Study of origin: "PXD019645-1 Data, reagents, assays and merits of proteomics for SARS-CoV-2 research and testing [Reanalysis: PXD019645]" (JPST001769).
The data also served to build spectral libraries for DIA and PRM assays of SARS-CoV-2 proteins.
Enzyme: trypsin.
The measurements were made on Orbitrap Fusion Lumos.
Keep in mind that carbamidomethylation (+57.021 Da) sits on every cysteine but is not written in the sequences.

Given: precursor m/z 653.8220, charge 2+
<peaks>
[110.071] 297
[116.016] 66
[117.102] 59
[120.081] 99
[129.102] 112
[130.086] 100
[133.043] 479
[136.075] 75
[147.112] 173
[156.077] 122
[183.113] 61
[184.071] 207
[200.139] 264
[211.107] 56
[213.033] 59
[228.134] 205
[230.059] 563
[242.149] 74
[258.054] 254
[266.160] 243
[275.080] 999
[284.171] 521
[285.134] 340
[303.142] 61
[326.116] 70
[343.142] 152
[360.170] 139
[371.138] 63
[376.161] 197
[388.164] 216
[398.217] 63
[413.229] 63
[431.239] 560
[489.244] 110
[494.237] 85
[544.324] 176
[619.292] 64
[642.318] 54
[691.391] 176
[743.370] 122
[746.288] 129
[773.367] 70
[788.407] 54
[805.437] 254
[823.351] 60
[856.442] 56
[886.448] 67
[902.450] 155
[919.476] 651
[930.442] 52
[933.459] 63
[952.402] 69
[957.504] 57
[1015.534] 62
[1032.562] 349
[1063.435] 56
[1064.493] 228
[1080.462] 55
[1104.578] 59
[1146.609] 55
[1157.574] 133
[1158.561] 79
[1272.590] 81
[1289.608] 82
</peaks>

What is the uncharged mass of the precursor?
1305.629 Da; that is (m/z − 1.00728) times 2.

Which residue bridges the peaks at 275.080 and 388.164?
The residue matching the gap of 113.084 is leucine or isoleucine (L/I), residue mass 113.084.

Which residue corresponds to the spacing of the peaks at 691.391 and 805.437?
They sit 114.046 apart, and that matches asparagine (N) (residue mass 114.043).

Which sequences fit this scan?
CNINNFIFHK
ID confidence: confident

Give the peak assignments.
275.08 b2, 919.48 y7, 431.24 y3, 284.17 y2, 133.04 a1, 1032.56 y8, 285.13 internal FH, 110.07 imm H, 200.14 internal NI-CO, 805.44 y6, 258.05 b2-NH3, 266.16 y2-H2O, 388.16 b3, 228.13 internal NI, 376.16 internal NNF, 544.32 y4, 691.39 y5, 147.11 y1, 902.45 y7-NH3, 360.17 a3, 746.29 b6-NH3, 129.10 y1-H2O, 489.24 internal INNF, 130.09 y1-NH3, 120.08 imm F, 371.14 b3-NH3, 398.22 internal IFH, 413.23 y3-H2O, 1015.53 y8-NH3, 1146.61 y9, 788.41 y6-NH3